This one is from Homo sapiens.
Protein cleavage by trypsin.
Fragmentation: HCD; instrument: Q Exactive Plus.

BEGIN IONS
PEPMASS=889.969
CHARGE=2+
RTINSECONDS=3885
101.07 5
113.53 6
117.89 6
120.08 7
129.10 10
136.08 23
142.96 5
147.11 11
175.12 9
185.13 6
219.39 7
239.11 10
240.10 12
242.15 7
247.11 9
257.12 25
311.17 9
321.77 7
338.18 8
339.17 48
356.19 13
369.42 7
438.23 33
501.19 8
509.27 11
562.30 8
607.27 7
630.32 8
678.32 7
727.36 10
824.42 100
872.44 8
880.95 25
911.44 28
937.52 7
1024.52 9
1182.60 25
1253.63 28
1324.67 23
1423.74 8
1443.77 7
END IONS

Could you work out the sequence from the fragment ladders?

At charge 2+, a precursor m/z of 889.969 gives a neutral mass of 1777.923 Da.

Beginning at water plus a proton (19.018), read the y ions from the C-terminus:
y1 147.11: +128.09 = K
y ion 630.32: +483.21 = residues not identified by this step
y ion 727.36: +97.04 = P
y ion 824.42: +97.06 = P
y ion 911.44: +87.02 = S
y ion 1024.52: +113.08 = L/I
y ion 1182.60: +158.08 = a mass that would fit A + S, or G + T
y ion 1253.63: +71.03 = A
y ion 1324.67: +71.04 = A
y ion 1423.74: +99.07 = V
How far from the last y ion to MH+? 355.19 = residues not identified by this step

b series | from N-terminus | start H+ (1.007):
b2 257.12: +256.11 = a mass that would fit Q + Q
b3 356.19: +99.07 = V

The steps fix <gap 256.11>VVAA<gap 158.08>LSPP<gap 483.21>K, where a mass stands for residues that they leave open. Any L could be I.

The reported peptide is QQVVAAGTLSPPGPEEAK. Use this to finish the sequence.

QQ weighs 256.117, for the gap of 256.11.
GT weighs 158.069, for the gap of 158.08.
GPEEA weighs 483.197, for the gap of 483.21.
The peptide's calculated mass is 1777.921 Da.

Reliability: 99%
What each peak is: a1 (101.07), y1-H2O (129.10), y1 (147.11), b2-H2O (239.11), b2-NH3 (240.10), int. VAA (242.15), b2 (257.12), b3-H2O (338.18), b3-NH3 (339.17), b3 (356.19), b4-NH3 (438.23), b5-NH3 (509.27), int. PPGPEE (607.27), y6 (630.32), y7 (727.36), y8 (824.42), p-H2O++ (880.95), y9 (911.44), b10-H2O (937.52), y10 (1024.52), y12 (1182.60), y13 (1253.63), y14 (1324.67), y15 (1423.74)